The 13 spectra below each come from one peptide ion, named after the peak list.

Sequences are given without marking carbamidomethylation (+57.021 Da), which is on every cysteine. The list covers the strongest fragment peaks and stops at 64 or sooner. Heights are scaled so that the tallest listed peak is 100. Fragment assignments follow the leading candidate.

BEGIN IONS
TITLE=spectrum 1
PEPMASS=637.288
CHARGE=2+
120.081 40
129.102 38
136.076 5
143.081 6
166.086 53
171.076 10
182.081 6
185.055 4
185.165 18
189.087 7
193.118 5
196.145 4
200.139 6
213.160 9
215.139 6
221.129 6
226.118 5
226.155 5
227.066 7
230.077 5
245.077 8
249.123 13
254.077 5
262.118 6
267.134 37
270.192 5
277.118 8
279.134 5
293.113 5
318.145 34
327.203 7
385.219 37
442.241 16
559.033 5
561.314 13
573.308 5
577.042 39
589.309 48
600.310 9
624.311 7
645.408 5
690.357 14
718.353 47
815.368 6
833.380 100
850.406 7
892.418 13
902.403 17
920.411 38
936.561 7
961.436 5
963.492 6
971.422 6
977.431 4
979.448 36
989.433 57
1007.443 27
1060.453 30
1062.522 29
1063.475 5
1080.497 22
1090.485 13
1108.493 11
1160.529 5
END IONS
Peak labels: 166.09 = y1 +F, 267.13 = y2 +T, 270.19 = b2 +RI, 385.22 = b3 +D, 442.24 = b4 +G, 589.31 = b5 +F, 718.35 = b6 +E, 833.38 = b7 +D, 920.41 = b8 +S, 1007.44 = b9 +S, 1108.49 = b10 +T, 249.12 = y2-H2O, 815.37 = b7-H2O, 902.40 = b8-H2O, 989.43 = b9-H2O, 1090.49 = b10-H2O, 561.31 = a5, 690.36 = a6, 892.42 = a8, 979.45 = a9, 1080.50 = a10, 171.08 = int ST-H2O, 189.09 = int ST, 227.07 = int ED-H2O, 245.08 = int ED, 277.12 = int FE, 120.08 = imm. F
Hits: {"RIDGFEDSSTF": "99%"}

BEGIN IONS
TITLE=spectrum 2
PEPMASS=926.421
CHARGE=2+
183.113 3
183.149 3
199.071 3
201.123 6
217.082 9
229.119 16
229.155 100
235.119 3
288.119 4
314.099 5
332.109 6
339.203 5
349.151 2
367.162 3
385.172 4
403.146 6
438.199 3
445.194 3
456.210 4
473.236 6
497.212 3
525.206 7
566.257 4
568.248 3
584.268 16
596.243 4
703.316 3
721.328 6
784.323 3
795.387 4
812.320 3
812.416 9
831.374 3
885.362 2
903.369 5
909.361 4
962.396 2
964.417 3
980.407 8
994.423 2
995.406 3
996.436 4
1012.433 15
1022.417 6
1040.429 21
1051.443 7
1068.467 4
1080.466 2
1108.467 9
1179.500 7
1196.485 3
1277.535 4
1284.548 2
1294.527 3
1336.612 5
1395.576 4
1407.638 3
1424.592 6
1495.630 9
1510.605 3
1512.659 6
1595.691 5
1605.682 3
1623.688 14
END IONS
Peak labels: 229.16 = y2 +PL, 812.42 = y8, 1336.61 = y13, 1407.64 = y14 +A, 229.12 = b2 +ID, 445.19 = b4 +TD, 903.37 = b9, 1040.43 = b10 +H, 1424.59 = b14, 1495.63 = b15 +A, 1623.69 = b16 +Q, 339.20 = y3-H2O, 795.39 = y8-NH3, 885.36 = b9-H2O, 1022.42 = b10-H2O, 1277.54 = b13-H2O, 1605.68 = b16-H2O, 201.12 = a2, 1012.43 = a10, 1595.69 = a16, 199.07 = int DT-H2O, 217.08 = int DT, 235.12 = int HP, 288.12 = int TDA, 314.10 = int DTD-H2O, 332.11 = int DTD, 385.17 = int PGTE, 403.15 = int DTDA, 456.21 = int PGTEA, 584.27 = int PGTEAQ
Hits: {"IDTDAGSDQHPGTEAQPL": "90%"}

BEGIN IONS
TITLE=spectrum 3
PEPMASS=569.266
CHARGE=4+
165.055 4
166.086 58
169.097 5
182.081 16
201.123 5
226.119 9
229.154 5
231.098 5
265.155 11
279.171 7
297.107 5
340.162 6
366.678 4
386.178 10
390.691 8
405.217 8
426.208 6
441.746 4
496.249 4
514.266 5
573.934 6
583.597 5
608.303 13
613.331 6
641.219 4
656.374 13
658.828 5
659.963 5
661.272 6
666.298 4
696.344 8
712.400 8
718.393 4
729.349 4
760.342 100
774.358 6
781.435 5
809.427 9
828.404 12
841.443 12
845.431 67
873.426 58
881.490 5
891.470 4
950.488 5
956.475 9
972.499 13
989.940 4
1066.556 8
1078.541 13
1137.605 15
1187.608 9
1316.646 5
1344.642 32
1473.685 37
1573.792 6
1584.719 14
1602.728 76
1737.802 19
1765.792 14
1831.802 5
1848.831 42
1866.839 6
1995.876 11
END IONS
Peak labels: 166.09 = y1 +F, 279.17 = y2 +L, 386.18 = b3 +RND, 390.69 = b6++ +KEH, 426.21 = b7++ +A, 950.49 = b8 +V, 1078.54 = b9 +Q, 608.30 = b10++ +H, 1344.64 = b11 +E, 1473.69 = b12 +E, 1602.73 = b13 +E, 1765.79 = b14 +Y, 1866.84 = b15 +T, 1995.88 = b16 +E, 1584.72 = b13-H2O, 1848.83 = b15-H2O, 1316.65 = a11, 1737.80 = a14, 231.10 = int TE
Hits: {"RNDKEHAVQHEEEYTELF": "99%"}

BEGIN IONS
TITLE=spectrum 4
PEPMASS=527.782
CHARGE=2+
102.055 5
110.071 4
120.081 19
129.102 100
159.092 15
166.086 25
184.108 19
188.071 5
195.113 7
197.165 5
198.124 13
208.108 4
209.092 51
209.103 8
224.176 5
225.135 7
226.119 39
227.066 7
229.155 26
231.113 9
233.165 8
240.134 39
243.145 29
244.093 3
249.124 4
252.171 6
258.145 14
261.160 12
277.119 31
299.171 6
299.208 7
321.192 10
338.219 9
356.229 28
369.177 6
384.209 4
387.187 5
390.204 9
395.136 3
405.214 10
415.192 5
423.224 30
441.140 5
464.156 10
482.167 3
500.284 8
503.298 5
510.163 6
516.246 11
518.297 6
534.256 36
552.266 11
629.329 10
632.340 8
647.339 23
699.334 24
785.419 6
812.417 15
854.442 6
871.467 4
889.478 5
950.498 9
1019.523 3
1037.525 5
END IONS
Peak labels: 166.09 = y1 +F, 423.22 = y3 +KE, 552.27 = y4 +E, 699.33 = y5 +F, 812.42 = y6 +I, 243.15 = b2 +NK, 356.23 = b3 +I, 503.30 = b4 +F, 632.34 = b5 +E, 889.48 = b7 +KE, 277.12 = y2-H2O, 405.21 = y3-H2O, 534.26 = y4-H2O, 225.14 = b2-H2O, 226.12 = b2-NH3, 338.22 = b3-H2O, 871.47 = b7-H2O, 369.18 = int EKE-H2O, 387.19 = int EKE, 390.20 = int IFE, 518.30 = int KIFE, 102.06 = imm. E, 120.08 = imm. F
Hits: {"NKIFEKEF": "99%"}

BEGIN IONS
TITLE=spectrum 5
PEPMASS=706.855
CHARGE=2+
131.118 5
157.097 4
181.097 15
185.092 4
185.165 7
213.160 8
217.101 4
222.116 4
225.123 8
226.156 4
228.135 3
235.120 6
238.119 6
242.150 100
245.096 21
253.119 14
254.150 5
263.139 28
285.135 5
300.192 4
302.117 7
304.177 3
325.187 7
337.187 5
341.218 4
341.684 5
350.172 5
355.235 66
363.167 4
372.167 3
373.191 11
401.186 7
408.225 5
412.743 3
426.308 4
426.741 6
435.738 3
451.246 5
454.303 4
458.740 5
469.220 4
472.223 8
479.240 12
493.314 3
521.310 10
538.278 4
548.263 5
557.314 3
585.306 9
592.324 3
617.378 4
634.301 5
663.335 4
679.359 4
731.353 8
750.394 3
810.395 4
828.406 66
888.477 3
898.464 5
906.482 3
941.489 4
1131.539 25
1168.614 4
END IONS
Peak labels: 263.14 = y2 +PF, 350.17 = y3 +S, 634.30 = y5 +HF, 731.35 = y6 +P, 828.41 = y7 +P, 941.49 = y8 +L, 1168.61 = y11 +GVA, 245.10 = b2 +M(+15.99)P, 302.12 = b3 +G, 401.19 = b4 +V, 472.22 = b5 +A, 585.31 = b6 +L, 458.74 = b9++ +PPH, 810.40 = y7-H2O, 181.10 = b2-CH4SO, 238.12 = b3-CH4SO, 337.19 = b4-CH4SO, 408.23 = b5-CH4SO, 521.31 = b6-CH4SO, 898.46 = b9-H2O, 217.10 = a2, 373.19 = a4, 557.31 = a6, 228.14 = int GVA, 254.15 = int PGV, 325.19 = int PGVA, 341.22 = int GVAL, 372.17 = int HFS, 469.22 = int PHFS, 479.24 = int PPHF
Hits: {"M(+15.99)PGVALPPHFSPF": "98%"}

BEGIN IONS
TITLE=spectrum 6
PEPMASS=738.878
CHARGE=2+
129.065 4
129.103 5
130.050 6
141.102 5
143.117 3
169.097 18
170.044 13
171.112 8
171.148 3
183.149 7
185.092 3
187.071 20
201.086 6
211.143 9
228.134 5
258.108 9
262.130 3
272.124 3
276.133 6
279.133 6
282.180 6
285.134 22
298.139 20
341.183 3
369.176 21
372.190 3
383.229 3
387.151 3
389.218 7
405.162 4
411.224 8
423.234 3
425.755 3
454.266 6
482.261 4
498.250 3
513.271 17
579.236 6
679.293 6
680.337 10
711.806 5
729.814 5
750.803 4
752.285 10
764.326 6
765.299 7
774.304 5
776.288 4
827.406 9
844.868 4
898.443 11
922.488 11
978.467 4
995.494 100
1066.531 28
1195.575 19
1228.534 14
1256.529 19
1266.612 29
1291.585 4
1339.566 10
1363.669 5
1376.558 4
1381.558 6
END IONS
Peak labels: 423.23 = y3 +RTF, 680.34 = y6 +GAE, 827.41 = y7 +F, 898.44 = y8 +A, 995.49 = y9 +P, 498.25 = y9++, 1066.53 = y10 +A, 1195.58 = y11 +E, 1266.61 = y12 +A, 1363.67 = y13 +P, 211.14 = b2 +LP, 282.18 = b3 +A, 411.22 = b4 +E, 482.26 = b5 +A, 978.47 = y9-NH3, 183.15 = a2, 383.23 = a4, 454.27 = a5, 129.07 = int GA, 141.10 = int PA-CO, 169.10 = int PA, 201.09 = int AE, 258.11 = int GAE, 272.12 = int AEA, 276.13 = int AFG, 298.14 = int PAE, 369.18 = int PAEA
Hits: {"LPAEAPAFGAERTF": "99%"}

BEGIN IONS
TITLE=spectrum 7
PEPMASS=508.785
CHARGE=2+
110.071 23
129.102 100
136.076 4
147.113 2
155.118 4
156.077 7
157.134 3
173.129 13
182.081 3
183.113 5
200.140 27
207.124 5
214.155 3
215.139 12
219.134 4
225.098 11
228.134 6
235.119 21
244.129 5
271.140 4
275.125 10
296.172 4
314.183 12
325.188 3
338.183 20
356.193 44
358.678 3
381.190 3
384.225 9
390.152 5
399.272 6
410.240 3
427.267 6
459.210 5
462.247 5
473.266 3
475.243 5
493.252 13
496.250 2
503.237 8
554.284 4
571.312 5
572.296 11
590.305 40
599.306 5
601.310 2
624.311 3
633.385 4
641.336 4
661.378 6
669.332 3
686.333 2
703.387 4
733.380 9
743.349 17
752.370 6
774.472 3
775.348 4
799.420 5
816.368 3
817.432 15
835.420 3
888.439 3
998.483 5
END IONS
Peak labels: 219.13 = y2 +SL, 356.19 = y3 +H, 493.25 = y4 +H, 590.31 = y5 +P, 703.39 = y6 +L, 817.43 = y7 +N, 473.27 = y8++ +K, 200.14 = b2 +AK, 314.18 = b3 +N, 427.27 = b4 +L, 661.38 = b6 +PH, 338.18 = y3-H2O, 475.24 = y4-H2O, 572.30 = y5-H2O, 799.42 = y7-H2O, 183.11 = b2-NH3, 296.17 = b3-H2O, 410.24 = b4-NH3, 399.27 = a4, 633.39 = a6, 207.12 = int PH-CO, 225.10 = int HS, 228.13 = int NL, 235.12 = int PH, 275.13 = int HH, 325.19 = int NLP, 459.21 = int PHHS, 462.25 = int NLPH, 110.07 = imm. H
Hits: {"AKNLPHHSL": "99%"}

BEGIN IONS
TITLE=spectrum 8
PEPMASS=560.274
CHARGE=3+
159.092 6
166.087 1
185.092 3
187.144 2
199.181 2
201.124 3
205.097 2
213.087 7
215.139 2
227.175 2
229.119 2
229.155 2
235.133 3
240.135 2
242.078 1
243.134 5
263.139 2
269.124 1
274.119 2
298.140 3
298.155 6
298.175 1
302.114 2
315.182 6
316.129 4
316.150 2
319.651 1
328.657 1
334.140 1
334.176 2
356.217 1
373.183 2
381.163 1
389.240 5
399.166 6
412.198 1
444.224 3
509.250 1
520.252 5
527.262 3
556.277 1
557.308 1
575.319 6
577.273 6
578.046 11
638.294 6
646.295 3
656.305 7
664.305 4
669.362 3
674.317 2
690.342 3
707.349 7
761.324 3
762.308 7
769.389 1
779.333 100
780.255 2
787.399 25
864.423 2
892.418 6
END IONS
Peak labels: 389.24 = y3 +KEL, 575.32 = y4 +W, 690.34 = y5 +D, 787.40 = y6 +P, 373.18 = b3 +RES, 520.25 = b4 +F, 577.27 = b5 +G, 664.31 = b6 +S, 779.33 = b7 +D, 892.42 = b8 +I, 243.13 = y2-H2O, 557.31 = y4-H2O, 769.39 = y6-H2O, 269.12 = b2-NH3, 646.30 = b6-H2O, 761.32 = b7-H2O, 762.31 = b7-NH3, 381.16 = b7-H2O++, 864.42 = a8, 185.09 = int PD-CO, 201.12 = int DI-CO, 205.10 = int FG, 213.09 = int PD, 229.12 = int DI, 274.12 = int DW-CO, 298.14 = int SDI-H2O, 302.11 = int DW, 315.18 = int WK, 316.15 = int SDI, 399.17 = int PDW, 444.22 = int WKE, 527.26 = int PDWK, 656.31 = int PDWKE, 159.09 = imm. W
Hits: {"RESFGSDIPDWKEL": "99%"}

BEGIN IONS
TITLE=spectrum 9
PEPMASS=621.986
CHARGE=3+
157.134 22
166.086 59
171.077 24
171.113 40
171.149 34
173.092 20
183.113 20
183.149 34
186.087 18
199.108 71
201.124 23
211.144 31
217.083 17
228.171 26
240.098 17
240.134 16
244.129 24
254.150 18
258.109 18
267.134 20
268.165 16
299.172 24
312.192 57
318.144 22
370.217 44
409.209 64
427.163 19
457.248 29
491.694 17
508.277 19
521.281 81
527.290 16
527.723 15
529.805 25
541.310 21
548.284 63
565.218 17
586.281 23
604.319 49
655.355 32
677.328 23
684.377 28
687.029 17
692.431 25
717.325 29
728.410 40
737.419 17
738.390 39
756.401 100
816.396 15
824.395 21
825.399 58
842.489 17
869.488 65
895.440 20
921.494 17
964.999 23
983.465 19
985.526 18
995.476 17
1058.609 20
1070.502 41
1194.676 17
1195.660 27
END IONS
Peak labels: 166.09 = y1 +F, 409.21 = y3 +KD, 508.28 = y4 +V, 995.48 = y8, 541.31 = b5, 655.36 = b6 +N, 756.40 = b7 +T, 869.49 = b8 +L, 738.39 = b7-H2O, 171.15 = a2, 728.41 = a7
Hits: {"VVRADNTLTEQEVKDF": "90%"}

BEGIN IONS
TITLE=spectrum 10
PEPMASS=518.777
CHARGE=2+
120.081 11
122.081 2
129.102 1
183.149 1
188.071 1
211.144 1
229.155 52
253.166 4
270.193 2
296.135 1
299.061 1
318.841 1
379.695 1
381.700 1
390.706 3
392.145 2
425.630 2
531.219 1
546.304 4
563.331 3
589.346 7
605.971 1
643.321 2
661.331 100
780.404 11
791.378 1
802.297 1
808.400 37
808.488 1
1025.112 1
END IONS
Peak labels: 229.16 = y2 +PL, 270.19 = b2 +LR, 546.30 = b4 +FE, 661.33 = b5 +D, 808.40 = b6 +F, 211.14 = y2-H2O, 253.17 = b2-NH3, 643.32 = b5-H2O, 791.38 = b6-NH3, 780.40 = a6, 392.15 = int FED, 120.08 = imm. F
Hits: {"LRFEDFPL": "99%"}

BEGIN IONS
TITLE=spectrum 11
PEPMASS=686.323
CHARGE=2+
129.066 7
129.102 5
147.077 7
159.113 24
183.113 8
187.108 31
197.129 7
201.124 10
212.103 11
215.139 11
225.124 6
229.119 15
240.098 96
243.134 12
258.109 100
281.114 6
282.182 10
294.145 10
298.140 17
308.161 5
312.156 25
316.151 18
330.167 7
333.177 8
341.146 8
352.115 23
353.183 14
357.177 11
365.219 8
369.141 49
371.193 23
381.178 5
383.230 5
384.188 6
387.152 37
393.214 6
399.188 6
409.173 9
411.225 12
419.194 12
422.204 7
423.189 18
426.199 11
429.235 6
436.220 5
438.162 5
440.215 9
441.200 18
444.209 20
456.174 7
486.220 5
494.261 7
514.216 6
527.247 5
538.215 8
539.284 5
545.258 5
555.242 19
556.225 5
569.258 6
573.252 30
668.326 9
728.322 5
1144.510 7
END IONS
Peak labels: 384.19 = y3 +HDL, 728.32 = y7, 1144.51 = y11, 129.07 = b2 +GA, 229.12 = y2-H2O
Hits: {"GAVSDTLTDAGHDL": "90%"}

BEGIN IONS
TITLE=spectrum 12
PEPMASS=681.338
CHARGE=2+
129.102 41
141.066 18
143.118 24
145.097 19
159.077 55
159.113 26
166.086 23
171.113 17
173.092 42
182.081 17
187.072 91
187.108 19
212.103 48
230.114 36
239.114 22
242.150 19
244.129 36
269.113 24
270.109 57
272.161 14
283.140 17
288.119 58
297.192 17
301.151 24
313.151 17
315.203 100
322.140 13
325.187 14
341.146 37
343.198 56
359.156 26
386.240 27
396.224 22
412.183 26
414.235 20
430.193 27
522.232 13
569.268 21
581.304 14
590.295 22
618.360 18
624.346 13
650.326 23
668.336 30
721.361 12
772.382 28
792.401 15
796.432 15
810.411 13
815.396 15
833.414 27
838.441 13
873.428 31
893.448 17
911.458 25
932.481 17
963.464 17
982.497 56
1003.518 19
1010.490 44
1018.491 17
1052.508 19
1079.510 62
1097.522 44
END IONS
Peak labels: 166.09 = y1 +F, 590.30 = y5, 833.41 = y7 +KD, 932.48 = y8 +V, 1003.52 = y9 +A, 187.07 = b2 +GE, 288.12 = b3 +T, 359.16 = b4 +A, 430.19 = b5 +A, 772.38 = b8 +VKD, 873.43 = b9 +T, 1010.49 = b10 +H, 1097.52 = b11 +S, 270.11 = b3-H2O, 341.15 = b4-H2O, 412.18 = b5-H2O, 1079.51 = b11-H2O, 159.08 = a2, 982.50 = a10, 242.15 = int AAV, 244.13 = int TAA, 343.20 = int VKD, 414.24 = int AVKD
Hits: {"GETAAVKDTHSVF": "99%"}

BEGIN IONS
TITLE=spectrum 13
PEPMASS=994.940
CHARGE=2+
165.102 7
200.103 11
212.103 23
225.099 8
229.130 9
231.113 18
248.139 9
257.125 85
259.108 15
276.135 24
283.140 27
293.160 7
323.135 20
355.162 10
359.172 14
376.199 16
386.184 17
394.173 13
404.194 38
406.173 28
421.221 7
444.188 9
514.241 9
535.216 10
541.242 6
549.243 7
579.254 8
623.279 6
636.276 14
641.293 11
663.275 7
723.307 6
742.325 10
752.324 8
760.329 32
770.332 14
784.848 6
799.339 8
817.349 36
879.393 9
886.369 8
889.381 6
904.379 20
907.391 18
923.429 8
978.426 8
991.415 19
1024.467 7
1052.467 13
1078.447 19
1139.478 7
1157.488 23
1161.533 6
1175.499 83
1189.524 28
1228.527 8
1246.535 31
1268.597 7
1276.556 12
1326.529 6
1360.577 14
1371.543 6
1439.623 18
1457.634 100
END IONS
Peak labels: 406.17 = y3 +HSY, 535.22 = y4 +E, 663.28 = y5 +Q, 760.33 = y6 +P, 817.35 = y7 +G, 904.38 = y8 +S, 991.42 = y9 +S, 1078.45 = y10 +S, 1175.50 = y11 +P, 1246.54 = y12 +A, 1360.58 = y13 +N, 1457.63 = y14 +P, 257.13 = b3 +GAQ, 404.19 = b4 +F, 799.34 = y7-H2O, 886.37 = y8-H2O, 1157.49 = y11-H2O, 1228.53 = y12-H2O, 1439.62 = y14-H2O, 386.18 = b4-H2O, 514.24 = b5-H2O, 229.13 = a3, 376.20 = a4, 200.10 = int AQ, 212.10 = int PN, 225.10 = int HS, 248.14 = int QF-CO, 276.14 = int QF, 283.14 = int PNA, 355.16 = int PQE, 579.25 = int PQEHS
Hits: {"GAQFQPNAPSSSGPQEHSY": "99%"}

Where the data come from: Taxon: Caenorhabditis elegans. Cleaved with chymotrypsin.